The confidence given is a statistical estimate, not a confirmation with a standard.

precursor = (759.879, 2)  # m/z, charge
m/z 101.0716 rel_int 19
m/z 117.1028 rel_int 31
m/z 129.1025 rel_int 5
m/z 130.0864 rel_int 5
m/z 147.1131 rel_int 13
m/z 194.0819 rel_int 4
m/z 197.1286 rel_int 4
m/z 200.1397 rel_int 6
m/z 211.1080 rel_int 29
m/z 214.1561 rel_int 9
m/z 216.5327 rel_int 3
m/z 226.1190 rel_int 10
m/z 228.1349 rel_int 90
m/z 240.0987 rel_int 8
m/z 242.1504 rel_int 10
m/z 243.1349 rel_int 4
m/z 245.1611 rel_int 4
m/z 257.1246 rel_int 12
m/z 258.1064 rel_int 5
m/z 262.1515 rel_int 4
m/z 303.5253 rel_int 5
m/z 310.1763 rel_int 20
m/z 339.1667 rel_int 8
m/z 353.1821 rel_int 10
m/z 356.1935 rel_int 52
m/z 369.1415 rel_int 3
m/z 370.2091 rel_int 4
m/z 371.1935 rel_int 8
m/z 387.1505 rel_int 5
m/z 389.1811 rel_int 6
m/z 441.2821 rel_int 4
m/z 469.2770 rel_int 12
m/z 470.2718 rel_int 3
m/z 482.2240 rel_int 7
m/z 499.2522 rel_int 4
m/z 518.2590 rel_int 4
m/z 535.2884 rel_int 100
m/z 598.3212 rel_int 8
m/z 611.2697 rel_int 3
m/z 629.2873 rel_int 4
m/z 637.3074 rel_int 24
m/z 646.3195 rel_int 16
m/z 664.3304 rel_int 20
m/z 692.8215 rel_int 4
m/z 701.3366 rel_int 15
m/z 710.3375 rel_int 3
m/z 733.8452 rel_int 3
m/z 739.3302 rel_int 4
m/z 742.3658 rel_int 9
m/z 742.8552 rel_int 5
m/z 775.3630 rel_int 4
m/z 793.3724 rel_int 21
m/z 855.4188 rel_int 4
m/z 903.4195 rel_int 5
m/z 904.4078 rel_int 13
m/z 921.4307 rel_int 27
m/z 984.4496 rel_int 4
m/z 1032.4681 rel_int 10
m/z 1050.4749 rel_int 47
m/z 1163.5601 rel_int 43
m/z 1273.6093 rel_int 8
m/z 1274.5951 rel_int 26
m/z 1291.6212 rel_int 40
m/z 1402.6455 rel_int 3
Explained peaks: y1 (147.1131), y2 (310.1763), y4 (535.2884), y5 (664.3304), y6 (793.3724), y7 (921.4307), y8 (1050.4749), y9 (1163.5601), y10 (1291.6212), y11^2 (710.3375), b2 (228.1349), b3 (356.1935), b4 (469.2770), b5 (598.3212), b7 (855.4188), y1-H2O (129.1025), y1-NH3 (130.0864), y4-NH3 (518.2590), y6-H2O (775.3630), y7-H2O (903.4195), y7-NH3 (904.4078), y8-H2O (1032.4681), y10-H2O (1273.6093), y10-NH3 (1274.5951), y10-H2O^2 (637.3074), y11-NH3 (1402.6455), y11-H2O^2 (701.3366), b2-NH3 (211.1080), b3-NH3 (339.1667), a2 (200.1397), a4 (441.2821), int(QL-CO) (214.1561), int(PQ) (226.1190), int(EQ-H2O) (240.0987), int(QL) (242.1504), int(LE) (243.1349), int(QQ) (257.1246), int(EQ) (258.1064), int(QLE-H2O) (353.1821), int(EQE-H2O) (369.1415), int(QQL) (370.2091), int(QLE) (371.1935), int(EQE) (387.1505), int(PQY) (389.1811), int(QQLE) (499.2522), immonium Q (101.0716)
Sequences that fit:
1. VQQLEQEEPQYK	99%
Chemical formula: C66H103N17O24; Intensity explained: 87%; Bond coverage: 10 of 11; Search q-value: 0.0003; From protein: DUF1657 domain-containing protein (KB449_28365, A0ABT6TPX9); Location: 55-66; Measured neutral mass: 1517.743 Da; Order not shown by the fragments: P9-Q10

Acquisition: The biological source of the sample is Cohnella sp. Experimental condition: strain: 56 VKM B-36720; genome: JAZDQE000000000; material: culture supernatant (secretome); extract: in-gel tryptic digest. The digesting enzyme was trypsin. Note that the data were acquired on Q Exactive HF with HCD fragmentation.